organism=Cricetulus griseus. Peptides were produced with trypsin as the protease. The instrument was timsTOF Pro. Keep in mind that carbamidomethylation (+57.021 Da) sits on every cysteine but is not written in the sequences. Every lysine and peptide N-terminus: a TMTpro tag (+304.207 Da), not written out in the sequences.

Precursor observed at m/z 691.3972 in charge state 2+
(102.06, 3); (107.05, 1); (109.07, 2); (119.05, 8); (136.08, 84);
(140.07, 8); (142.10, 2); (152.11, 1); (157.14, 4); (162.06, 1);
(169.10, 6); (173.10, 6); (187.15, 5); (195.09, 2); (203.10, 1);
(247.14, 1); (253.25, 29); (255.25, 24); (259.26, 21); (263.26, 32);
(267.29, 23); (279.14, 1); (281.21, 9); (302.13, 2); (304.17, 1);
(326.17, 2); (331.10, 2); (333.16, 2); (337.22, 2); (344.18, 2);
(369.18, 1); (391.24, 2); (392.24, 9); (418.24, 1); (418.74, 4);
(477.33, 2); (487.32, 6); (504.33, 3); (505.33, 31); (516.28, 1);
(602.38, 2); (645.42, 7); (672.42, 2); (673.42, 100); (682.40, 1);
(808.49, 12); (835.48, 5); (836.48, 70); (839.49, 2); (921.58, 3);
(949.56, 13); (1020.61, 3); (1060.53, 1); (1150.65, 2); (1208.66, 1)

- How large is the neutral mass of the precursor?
  M = (m/z − 1.00728) × 2 = 1380.780 Da.

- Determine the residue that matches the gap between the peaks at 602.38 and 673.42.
  The gap is 71.04, which matches alanine (A), residue mass 71.04.

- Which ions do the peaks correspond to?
  392.24 [b1], 505.33 [b2], 602.38 [b3], 673.42 [b4], 836.48 [b5], 949.56 [b6], 1020.61 [b7], 344.18 [y3-H2O], 487.32 [b2-H2O], 477.33 [a2], 645.42 [a4], 808.49 [a5], 302.13 [int AET], 516.28 [int PAYLA], 136.08 [Y immonium]

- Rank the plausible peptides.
  SIPAYLAETL, almost certain

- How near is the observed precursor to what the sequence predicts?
  The error is -1.9 ppm, given a calculated m/z of 691.3985.

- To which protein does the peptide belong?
  Annexin (H671_1g1311, A0A061IML2), residues 390 to 399; the same sequence is also encoded elsewhere (other genes: 1).

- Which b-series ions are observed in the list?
  b1, b2, b3, b4, b5, b6 and b7.